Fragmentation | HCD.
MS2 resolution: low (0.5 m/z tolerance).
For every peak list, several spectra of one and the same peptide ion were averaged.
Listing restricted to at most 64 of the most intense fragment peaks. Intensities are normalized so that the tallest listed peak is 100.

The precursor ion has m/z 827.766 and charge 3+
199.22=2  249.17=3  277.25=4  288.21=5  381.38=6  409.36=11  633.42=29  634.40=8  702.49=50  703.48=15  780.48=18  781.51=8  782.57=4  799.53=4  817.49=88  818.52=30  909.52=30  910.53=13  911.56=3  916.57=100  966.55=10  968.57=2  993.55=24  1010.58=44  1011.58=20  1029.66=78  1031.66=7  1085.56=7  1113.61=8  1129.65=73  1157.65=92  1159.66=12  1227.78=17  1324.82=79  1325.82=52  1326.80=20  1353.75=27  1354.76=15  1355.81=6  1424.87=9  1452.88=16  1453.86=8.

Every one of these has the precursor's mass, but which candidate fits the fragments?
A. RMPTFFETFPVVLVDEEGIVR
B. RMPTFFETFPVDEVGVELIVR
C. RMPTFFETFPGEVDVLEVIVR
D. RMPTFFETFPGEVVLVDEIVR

Choice A (RMPTFFETFPVVLVDEEGIVR). Matched b and y ions: 15 for A, 10 for B, 8 for C and 8 for D.

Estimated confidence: firm, 99%
Explained peaks: y8+ (916.57), b9+ (1157.65), y7+ (817.49), y12+ (1324.82), y9+ (1029.66), a9+ (1129.65), y12+ isotope (1325.82), y6+ (702.49), b8+ (1010.58), y7+ isotope (818.52), b7+ (909.52), b5+ (633.42), b11+ (1353.75), b8-NH3+ (993.55), b8+ isotope (1011.58), b6+ (780.48), y11+ (1227.78), b12+ (1452.88), b11+ isotope (1354.76), y6+ isotope (703.48), b7+ isotope (910.53), y7++ (409.36), a12+ (1424.87), b5+ isotope (634.40), b12+ isotope (1453.86), b6+ isotope (781.51), b2+ (288.21), y7-H2O+ (799.53)